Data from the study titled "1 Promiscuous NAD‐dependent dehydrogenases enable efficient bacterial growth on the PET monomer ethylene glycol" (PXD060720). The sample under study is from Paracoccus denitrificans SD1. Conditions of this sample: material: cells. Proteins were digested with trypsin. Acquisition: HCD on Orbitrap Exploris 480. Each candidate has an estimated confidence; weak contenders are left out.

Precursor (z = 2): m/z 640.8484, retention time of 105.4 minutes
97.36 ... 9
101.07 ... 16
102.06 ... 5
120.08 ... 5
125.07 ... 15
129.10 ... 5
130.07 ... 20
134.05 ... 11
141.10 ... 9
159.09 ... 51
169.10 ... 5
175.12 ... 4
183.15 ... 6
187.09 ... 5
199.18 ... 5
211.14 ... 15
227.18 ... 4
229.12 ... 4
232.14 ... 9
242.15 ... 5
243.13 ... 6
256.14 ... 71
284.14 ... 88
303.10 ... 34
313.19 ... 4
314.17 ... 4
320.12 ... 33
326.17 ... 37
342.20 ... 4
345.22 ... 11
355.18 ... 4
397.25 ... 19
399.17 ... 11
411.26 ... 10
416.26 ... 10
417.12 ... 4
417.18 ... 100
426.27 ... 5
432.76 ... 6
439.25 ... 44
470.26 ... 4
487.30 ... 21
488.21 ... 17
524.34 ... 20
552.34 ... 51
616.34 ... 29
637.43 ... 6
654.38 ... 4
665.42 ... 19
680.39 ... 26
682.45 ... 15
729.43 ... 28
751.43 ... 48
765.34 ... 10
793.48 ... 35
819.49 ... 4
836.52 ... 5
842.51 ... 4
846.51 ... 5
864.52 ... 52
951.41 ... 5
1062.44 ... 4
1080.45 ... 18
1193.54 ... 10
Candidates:
#1 IPLDLLQAPWD	confident
Intensity explained: 51%
Backbone bonds with an ion: 8 of 10
From protein: Beta-lactamase domain protein (Pden_4706, A1BB73)
Residues: 300-310
Measured neutral mass: 1279.682 Da
Labelled peaks: 417.18 y3+ | 864.52 b8+ | 552.34 b5+ | 159.09 W immonium | 439.25 b4+ | 326.17 internal-PLD | 793.48 b7+ | 320.12 y2+ | 680.39 internal-PLDLLQ | 524.34 a5+ | 665.42 b6+ | 488.21 y4+ | 101.07 Q immonium | 211.14 b2+ | 134.05 y1+ | 399.17 y3-H2O+ | 411.26 a4+ | 183.15 a2+ | 637.43 a6+ | 836.52 a8+ | 846.51 b8-H2O+ | 426.27 internal-LLQA | 355.18 internal-APW | 470.26 internal-DLLQ | 342.20 internal-LDL | 313.19 internal-LQA
Probable second peptide in the scan: KTYGDEAWEILEAAIGR (3+), giving 175.12 y1+ | 232.14 y2+ | 345.22 y3+ | 416.26 y4+ | 487.30 y5+ | 616.34 y6+ | 729.43 y7+ | 765.34 b7+ | 842.51 y8+